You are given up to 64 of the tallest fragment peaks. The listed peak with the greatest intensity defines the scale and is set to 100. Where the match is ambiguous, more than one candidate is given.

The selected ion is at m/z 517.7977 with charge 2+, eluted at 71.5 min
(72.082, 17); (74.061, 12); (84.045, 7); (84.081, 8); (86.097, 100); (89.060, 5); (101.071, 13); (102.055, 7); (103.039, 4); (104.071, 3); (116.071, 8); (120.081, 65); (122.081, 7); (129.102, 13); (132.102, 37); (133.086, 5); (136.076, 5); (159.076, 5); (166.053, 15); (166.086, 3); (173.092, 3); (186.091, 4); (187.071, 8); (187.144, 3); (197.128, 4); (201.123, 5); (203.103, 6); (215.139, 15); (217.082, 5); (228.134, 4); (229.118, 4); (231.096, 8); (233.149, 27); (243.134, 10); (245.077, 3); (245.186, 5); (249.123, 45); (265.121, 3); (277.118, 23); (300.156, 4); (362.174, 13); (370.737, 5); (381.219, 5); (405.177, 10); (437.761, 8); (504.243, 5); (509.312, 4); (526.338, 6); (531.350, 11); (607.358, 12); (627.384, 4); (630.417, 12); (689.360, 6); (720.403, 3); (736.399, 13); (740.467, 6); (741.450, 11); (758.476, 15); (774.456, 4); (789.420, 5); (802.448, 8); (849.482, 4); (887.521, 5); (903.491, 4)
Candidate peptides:
#1 FEQVKGITL | 0.99
Mods: none
Formula: C48H79N11O14
Calculated mass: 1033.5808 Da
Precursor error: +0.0 ppm
Share of listed intensity explained: 68%
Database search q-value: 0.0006
Source protein: Long-chain-fatty-acid--CoA ligase 1 (ACSL1, P33121)
Protein positions: 650-658
Observed mass: 1033.581 Da
Residues whose order the peaks leave open: K5-G6
Fragment matches: y1 = 132.102, y2 = 233.149, y5 = 531.350, y6 = 630.417, y7 = 758.476, y8 = 887.521, b2 = 277.118, b3 = 405.177, b4 = 504.243, b6 = 689.360, b7 = 802.448, b8 = 903.491, y2-H2O = 215.139, y7-H2O = 740.467, y7-NH3 = 741.450, y7-H2O^2+ = 370.737, a2 = 249.123, a7 = 774.456, QV internal = 228.134, immonium V = 72.082, immonium T = 74.061, immonium E-H2O = 84.045, immonium K-NH3 = 84.081, immonium L/I = 86.097, immonium Q = 101.071, immonium E = 102.055, immonium F = 120.081

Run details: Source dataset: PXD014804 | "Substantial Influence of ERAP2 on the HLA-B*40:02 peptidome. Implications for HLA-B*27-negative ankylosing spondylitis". The sample derives from Homo sapiens. Sample details: strain: HMy2.C1R transfected with HLA-B*40:02; material: B lymphoblastoid cells; extract: HLA class I-bound peptides (W6/32 immunoaffinity, acid elution). Protease digestion: not performed. Data were collected with HCD fragmentation on Q Exactive.